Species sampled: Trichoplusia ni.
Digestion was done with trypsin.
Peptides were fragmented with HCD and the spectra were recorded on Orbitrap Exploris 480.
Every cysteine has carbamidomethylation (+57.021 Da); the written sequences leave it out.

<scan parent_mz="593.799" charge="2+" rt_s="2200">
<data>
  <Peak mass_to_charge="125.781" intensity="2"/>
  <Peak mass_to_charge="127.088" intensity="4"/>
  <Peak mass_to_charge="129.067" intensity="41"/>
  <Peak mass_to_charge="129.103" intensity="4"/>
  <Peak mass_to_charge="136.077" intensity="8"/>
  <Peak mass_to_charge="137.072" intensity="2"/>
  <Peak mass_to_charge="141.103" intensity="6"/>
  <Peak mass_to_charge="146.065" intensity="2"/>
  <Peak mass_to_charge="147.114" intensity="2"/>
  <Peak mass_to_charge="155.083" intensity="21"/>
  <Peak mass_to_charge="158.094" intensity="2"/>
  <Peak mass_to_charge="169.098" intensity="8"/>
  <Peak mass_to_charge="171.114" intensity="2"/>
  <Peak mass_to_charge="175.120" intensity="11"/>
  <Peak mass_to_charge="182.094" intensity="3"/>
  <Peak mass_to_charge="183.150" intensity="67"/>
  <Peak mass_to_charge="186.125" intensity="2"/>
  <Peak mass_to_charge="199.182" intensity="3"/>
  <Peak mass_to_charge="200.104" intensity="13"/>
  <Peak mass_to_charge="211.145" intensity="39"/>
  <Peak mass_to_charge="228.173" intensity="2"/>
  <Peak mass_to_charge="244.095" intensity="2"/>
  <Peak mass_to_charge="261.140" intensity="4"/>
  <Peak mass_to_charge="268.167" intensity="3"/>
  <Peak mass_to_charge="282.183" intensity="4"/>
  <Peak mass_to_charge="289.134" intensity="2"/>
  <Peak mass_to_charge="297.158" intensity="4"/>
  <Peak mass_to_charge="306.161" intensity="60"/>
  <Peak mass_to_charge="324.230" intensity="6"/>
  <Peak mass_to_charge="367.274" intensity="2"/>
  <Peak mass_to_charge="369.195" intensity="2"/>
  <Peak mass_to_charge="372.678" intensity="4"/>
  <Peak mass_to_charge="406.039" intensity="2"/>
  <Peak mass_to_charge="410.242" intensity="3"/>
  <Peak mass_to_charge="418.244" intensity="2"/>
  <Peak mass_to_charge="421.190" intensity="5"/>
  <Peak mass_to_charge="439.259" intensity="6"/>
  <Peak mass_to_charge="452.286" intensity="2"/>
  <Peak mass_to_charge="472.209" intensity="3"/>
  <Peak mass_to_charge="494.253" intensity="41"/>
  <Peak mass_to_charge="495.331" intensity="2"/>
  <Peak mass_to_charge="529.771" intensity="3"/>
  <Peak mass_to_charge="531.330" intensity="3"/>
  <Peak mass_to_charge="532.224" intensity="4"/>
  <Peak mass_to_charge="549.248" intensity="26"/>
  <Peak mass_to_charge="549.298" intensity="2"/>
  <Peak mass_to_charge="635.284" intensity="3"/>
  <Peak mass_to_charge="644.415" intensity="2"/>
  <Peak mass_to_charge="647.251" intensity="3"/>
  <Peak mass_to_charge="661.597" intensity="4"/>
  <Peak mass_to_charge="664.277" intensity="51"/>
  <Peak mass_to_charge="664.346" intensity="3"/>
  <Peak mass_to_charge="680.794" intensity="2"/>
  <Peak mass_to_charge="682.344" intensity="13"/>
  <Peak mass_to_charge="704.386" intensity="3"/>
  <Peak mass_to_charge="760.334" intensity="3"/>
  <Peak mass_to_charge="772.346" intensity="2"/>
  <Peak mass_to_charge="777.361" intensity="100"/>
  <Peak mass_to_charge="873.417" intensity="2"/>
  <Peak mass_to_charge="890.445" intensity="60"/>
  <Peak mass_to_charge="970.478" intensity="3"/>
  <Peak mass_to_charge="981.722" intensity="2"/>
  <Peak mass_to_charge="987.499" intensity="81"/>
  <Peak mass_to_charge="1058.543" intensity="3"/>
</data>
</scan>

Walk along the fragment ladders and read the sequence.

In neutral form, the 2+ precursor at m/z 593.799 has a mass of 1185.583 Da.

With water plus a proton (19.018) as the starting point, the y ladder from the C-terminus reads:
y1 175.120: +156.102 = R
y2 306.161: +131.041 = M
y3 421.190: +115.029 = D
y4 549.248: +128.058 = Q
y5 664.277: +115.029 = D
y6 777.361: +113.084 = L/I
y7 890.445: +113.084 = L/I
y8 987.499: +97.054 = P
y9 1058.543: +71.044 = A
Delta mass, final y ion to intact peptide (MH+): 128.05 = a gap that could be Q, or A + G

Start at 1.007 (a proton) and follow the b series from the N-terminus:
b 129.067: +128.060 = a gap that could be Q, or A + G
b 200.104: +71.037 = A
b 297.158: +97.054 = P
b 410.242: +113.084 = L/I

From these steps alone: [gap 128.060]APLLDQDMR. Each L may be isoleucine.

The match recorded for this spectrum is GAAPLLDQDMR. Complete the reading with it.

The gap of 128.060 is GA, calculated 128.059.
Whole peptide: calculated 1185.581 Da, measured 1185.583.

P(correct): 99%
Marked peaks:
b2	129.067
int AP-CO	141.103
y1-NH3	158.094
int AP	169.098
y1	175.120
b3-H2O	182.094
int PL-CO	183.150
b3	200.104
int PL	211.145
int DQ	244.095
int APL	282.183
y2-NH3	289.134
b4	297.158
y2	306.161
int PLL	324.230
b5	410.242
y3	421.190
int PLLD	439.259
int LDQD	472.209
y8 2+	494.253
y9 2+	529.771
y4-NH3	532.224
y4	549.248
y5-NH3	647.251
y5	664.277
int PLLDQD	682.344
y6-NH3	760.334
y6	777.361
y7-NH3	873.417
y7	890.445
y8-NH3	970.478
y8	987.499
y9	1058.543